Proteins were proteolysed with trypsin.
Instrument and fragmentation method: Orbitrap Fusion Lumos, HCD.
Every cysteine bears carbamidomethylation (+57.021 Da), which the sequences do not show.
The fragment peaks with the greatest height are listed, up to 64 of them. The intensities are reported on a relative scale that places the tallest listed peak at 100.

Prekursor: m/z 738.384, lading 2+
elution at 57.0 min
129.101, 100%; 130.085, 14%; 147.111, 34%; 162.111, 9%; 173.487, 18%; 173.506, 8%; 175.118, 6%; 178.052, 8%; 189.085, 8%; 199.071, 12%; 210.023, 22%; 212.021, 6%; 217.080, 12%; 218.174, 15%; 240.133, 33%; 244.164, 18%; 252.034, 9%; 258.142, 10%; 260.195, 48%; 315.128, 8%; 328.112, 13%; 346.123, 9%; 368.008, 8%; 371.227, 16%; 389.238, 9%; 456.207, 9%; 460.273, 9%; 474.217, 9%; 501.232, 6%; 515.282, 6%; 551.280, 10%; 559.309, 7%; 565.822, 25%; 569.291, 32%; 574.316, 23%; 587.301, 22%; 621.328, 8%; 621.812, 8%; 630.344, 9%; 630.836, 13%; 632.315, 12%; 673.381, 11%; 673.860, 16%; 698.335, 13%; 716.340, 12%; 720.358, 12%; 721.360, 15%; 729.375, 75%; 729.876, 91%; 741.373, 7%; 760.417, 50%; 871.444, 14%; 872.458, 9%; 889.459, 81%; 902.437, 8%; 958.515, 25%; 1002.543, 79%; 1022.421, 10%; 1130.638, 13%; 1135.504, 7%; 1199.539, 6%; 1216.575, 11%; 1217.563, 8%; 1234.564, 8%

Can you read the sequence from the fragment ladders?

At charge 2+, a precursor m/z of 738.384 gives a neutral mass of 1474.753 Da.

With water plus a proton (19.018) as the starting point, the y ladder from the C-terminus reads:
y1 147.111: +128.093 = K
y2 260.195: +113.084 = L/I
y3 389.238: +129.043 = E
y4 460.273: +71.035 = A
y5 574.316: +114.043 = N
y6 673.381: +99.065 = V
y7 760.417: +87.036 = S
y8 889.459: +129.042 = E
y9 1002.543: +113.084 = L/I
y10 1130.638: +128.095 = K
MH+ exceeds the last y ion by 345.12, corresponding to unidentified residues

b ladder, read from the N-terminal end, beginning with a proton (1.007):
b2 217.080: +216.073 = tentatively D + T, or E + S, order unknown
b3 346.123: +129.043 = E
b4 474.217: +128.094 = K
b5 587.301: +113.084 = L/I
b6 716.340: +129.039 = E
b 902.437: +186.097 = tentatively W, or S + V, order unknown
b 1216.575: +314.138 = tentatively Q + W, order unknown
Remainder from the last b ion to MH+ minus water: 241.18 = tentatively K + L/I, order unknown

Together the steps give <216.073>EKLESVNAELK, with each open stretch written as its mass. Each L may be isoleucine.

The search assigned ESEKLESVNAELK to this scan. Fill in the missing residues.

216.073 = ES (calculated 216.075)
The peptide's calculated mass is 1474.752 Da.

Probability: 99%
Interpreted peaks:
  129.101 y1-H2O
  729.876 precursor-H2O++ isotope
  889.459 y8
  1002.543 y9
  729.375 precursor-H2O++
  760.417 y7
  260.195 y2
  147.111 y1
  240.133 internal EK-H2O
  569.291 b5-H2O
  565.822 y10++
  574.316 y5
  587.301 b5
  371.227 y3-H2O
  673.860 y12++
  130.085 y1-NH3
  871.444 y8-H2O
  698.335 b6-H2O
  328.112 b3-H2O
  1130.638 y10
  199.071 b2-H2O
  217.080 b2
  716.340 b6
  673.381 y6
  1216.575 b11
  258.142 internal EK
  389.238 y3
  456.207 b4-H2O
  346.123 b3
  474.217 b4
  630.344 y11++
  460.273 y4
  315.128 internal NAE
  189.085 a2
  902.437 b8
  559.309 a5
  1199.539 b11-NH3